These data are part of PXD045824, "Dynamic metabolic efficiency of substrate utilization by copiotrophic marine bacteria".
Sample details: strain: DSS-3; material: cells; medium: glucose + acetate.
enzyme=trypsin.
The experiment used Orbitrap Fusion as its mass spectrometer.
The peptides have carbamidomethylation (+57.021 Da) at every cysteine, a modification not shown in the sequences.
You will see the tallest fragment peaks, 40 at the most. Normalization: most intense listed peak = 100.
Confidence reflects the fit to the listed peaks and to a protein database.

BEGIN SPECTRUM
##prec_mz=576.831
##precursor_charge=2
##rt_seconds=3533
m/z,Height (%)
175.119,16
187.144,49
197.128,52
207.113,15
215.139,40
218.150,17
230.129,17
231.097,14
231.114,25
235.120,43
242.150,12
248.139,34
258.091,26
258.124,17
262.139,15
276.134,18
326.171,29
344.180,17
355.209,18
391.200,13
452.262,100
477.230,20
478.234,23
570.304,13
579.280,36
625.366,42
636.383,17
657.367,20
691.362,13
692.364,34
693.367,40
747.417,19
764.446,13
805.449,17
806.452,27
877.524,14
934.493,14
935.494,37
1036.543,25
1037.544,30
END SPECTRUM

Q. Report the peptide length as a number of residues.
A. Number of residues: 10.

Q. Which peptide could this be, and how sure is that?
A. QFIQAIPHAK (0.99)

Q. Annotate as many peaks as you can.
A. 218.150: y2, 248.139: a2, 258.124: b2-18, 276.134: b2, 355.209: y3, 452.262: y4, 570.304: b5-18, 636.383: y6, 747.417: y7-17, 764.446: y7, 877.524: y8

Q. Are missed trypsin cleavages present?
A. Count: 0.